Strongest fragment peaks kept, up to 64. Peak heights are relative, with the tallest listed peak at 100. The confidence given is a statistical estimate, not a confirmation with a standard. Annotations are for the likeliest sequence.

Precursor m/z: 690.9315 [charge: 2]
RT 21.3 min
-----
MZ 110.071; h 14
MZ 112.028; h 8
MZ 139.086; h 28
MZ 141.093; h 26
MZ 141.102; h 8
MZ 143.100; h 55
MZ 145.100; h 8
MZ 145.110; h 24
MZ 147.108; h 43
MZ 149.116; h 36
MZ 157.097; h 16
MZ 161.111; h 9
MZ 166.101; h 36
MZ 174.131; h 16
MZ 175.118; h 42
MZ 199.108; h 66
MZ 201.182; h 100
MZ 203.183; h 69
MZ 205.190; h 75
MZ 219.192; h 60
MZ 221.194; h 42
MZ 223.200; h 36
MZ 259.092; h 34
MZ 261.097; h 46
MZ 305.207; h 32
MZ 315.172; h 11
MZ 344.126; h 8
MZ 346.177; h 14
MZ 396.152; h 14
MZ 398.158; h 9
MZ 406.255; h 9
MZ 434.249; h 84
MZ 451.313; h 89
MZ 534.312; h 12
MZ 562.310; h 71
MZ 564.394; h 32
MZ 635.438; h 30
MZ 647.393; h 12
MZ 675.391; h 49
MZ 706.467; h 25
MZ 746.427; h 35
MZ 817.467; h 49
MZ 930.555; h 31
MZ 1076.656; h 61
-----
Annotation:
  451.313 y(1)
  434.249 b(1)
  562.310 b(2)
  817.467 b(5)
  675.391 b(3)
  746.427 b(4)
  564.394 y(2)
  930.555 b(6)
  635.438 y(3)
  706.467 y(4)
  647.393 a(3)
  534.312 a(2)
  406.255 a(1)
Possible sequences:
1. (+304.21)-EQLAALK(+304.21) 0.90
Modified residues: an iTRAQ 8-plex tag on the N-terminus and an iTRAQ 8-plex tag on K7
Chemical formula: C48[13C]14H109N15[15N]2O17
Theoretical neutral mass: 1379.8598 Da
Intensity explained: 33%
Cleavages seen: 6 of 6
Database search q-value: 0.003
Neutral mass: 1379.848 Da
Residues the ladder does not order: none

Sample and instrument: The proteins were cleaved with trypsin. Which instrument? Q Exactive.